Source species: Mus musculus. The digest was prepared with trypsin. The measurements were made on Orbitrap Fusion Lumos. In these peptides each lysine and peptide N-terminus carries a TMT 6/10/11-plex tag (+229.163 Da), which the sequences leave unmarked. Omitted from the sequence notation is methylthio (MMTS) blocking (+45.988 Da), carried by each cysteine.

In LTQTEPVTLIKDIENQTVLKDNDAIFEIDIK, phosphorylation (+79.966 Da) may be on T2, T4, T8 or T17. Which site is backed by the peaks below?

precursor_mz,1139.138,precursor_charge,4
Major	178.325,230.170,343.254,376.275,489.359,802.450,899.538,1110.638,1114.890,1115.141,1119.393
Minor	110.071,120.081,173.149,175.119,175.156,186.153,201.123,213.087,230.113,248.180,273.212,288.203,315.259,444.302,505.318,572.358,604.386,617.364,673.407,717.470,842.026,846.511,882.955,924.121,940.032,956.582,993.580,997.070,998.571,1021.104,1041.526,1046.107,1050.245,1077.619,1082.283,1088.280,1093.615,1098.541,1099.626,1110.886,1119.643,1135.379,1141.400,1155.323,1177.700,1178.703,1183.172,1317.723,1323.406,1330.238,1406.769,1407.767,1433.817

The site turns out to be T17: LTQTEPVTLIKDIENQT(ph)VLKDNDAIFEIDIK. Putting the modification on T17 matches b11++ at 842.026, b12++ at 899.538 and b8 at 1099.626; putting it on T8 does not. b5 at 802.450, b12++ at 899.538 and b8 at 1099.626 will fit T17 but will not fit T4. The signal assigned to b2 at 444.302, b5 at 802.450 and b12++ at 899.538 is compatible with T17 and not with T2.

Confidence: confident
Ions assigned: 230.170 = cleaved tag; 489.359 = y2; 376.275 = y1; 802.450 = b5; 343.254 = b1; 899.538 = b12++; 993.580 = y6; 604.386 = y3; 1178.703 = y8 isotope; 444.302 = b2; 1099.626 = b8; 1183.172 = b17-H3PO4++; 1046.107 = y14++; 846.511 = y5; 717.470 = y4; 120.081 = imm. F; 1177.700 = y8; 315.259 = a1; 572.358 = b3; 673.407 = b4; 1407.767 = y10 isotope; 940.032 = y12++; 1406.769 = y10; 842.026 = b11++; 1077.619 = b15++; 998.571 = b7